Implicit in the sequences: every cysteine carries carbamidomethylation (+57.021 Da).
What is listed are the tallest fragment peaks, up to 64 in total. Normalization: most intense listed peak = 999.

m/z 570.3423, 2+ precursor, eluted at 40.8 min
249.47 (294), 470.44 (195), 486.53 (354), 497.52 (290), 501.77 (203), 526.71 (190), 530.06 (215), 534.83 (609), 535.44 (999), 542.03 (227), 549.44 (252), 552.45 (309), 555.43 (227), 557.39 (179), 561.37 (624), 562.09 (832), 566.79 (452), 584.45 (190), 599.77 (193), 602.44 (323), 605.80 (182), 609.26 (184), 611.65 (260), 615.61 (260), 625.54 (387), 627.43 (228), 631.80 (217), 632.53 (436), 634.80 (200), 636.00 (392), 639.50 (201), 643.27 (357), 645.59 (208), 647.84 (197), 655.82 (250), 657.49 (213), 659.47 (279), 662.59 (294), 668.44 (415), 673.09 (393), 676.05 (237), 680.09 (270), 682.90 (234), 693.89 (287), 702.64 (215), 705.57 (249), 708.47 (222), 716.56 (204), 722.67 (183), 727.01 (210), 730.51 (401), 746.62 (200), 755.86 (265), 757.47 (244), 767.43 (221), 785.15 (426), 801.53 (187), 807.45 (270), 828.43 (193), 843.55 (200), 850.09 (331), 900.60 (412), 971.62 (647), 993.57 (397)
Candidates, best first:
1. APAGLKAVVGEK (very strong)
Modifications: none
Molecular formula: C51H90N14O15
Matched intensity: 22%
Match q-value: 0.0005
What each peak is: y6 (602.44) | y7 (730.51) | y8 (843.55) | y9 (900.60) | y10 (971.62) | y10++ (486.53) | y11++ (534.83) | b8 (708.47) | b11 (993.57) | precursor-H2O++ (561.37)

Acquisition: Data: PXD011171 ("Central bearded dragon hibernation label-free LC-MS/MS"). The analysed material came from Pogona vitticeps. Digest: trypsin. MS/MS acquired on Orbitrap Fusion Lumos. Fragment m/z values are accurate only to about 0.5.